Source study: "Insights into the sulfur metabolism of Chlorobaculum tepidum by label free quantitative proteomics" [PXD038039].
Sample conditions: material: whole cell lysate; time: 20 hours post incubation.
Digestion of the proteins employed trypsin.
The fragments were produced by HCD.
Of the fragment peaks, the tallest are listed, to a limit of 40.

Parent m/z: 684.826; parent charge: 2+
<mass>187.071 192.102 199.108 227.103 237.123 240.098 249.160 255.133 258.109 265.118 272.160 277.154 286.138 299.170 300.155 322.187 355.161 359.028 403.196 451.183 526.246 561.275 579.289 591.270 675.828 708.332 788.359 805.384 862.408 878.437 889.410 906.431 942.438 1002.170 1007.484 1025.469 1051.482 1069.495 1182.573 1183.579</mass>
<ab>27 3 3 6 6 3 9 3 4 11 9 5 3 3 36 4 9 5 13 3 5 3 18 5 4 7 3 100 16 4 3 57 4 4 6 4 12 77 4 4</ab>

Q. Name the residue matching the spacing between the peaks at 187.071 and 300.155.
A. Spacing 113.084 -> leucine or isoleucine (L/I), residue mass 113.084.

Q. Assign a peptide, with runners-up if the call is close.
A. DAIYTPEQFER
Conf.: high

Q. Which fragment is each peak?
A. 187.071 b(2), 199.108 internal TP, 227.103 internal PE, 237.123 internal YT-CO, 240.098 internal EQ-H2O, 249.160 internal IY-CO, 258.109 internal EQ, 265.118 internal YT, 272.160 a(3), 277.154 internal IY, 300.155 b(3), 355.161 internal PEQ, 403.196 y(6)^2, 526.246 y(8)-H2O^2, 561.275 y(4)-H2O, 579.289 y(4), 708.332 y(5), 788.359 y(6)-NH3, 805.384 y(6), 889.410 y(7)-NH3, 906.431 y(7), 1051.482 y(8)-H2O, 1069.495 y(8), 1182.573 y(9), 1183.579 y(9) isotope